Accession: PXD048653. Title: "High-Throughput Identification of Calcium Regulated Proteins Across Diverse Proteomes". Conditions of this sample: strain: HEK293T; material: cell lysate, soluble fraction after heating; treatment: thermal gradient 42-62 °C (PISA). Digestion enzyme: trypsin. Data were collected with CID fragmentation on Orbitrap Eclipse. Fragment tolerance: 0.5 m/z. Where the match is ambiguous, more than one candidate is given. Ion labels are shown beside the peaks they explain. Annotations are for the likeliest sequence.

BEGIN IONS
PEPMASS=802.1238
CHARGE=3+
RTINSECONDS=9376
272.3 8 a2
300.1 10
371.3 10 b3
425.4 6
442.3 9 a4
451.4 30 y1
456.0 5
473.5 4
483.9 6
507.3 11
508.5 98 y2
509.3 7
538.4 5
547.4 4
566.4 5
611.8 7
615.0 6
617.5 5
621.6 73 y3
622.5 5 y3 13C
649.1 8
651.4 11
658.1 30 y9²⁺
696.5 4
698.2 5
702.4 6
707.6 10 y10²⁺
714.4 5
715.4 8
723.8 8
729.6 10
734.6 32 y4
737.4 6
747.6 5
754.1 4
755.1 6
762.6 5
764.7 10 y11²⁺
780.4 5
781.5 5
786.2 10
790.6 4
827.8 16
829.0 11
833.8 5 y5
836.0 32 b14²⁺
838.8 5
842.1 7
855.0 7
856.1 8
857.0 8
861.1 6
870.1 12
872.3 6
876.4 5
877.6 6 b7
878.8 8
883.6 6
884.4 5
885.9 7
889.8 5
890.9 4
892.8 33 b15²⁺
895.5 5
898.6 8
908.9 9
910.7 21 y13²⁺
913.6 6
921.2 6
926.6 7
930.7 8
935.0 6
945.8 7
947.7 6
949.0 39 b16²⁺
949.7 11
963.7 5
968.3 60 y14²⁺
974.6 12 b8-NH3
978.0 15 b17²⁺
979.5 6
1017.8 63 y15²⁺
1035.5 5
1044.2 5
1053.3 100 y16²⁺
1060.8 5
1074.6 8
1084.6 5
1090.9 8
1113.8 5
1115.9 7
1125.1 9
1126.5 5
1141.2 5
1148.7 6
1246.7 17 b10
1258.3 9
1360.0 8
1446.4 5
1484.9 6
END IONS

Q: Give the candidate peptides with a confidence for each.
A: WLAVDYENVRPDIVLLGK(tmtpro) - near certain, 99%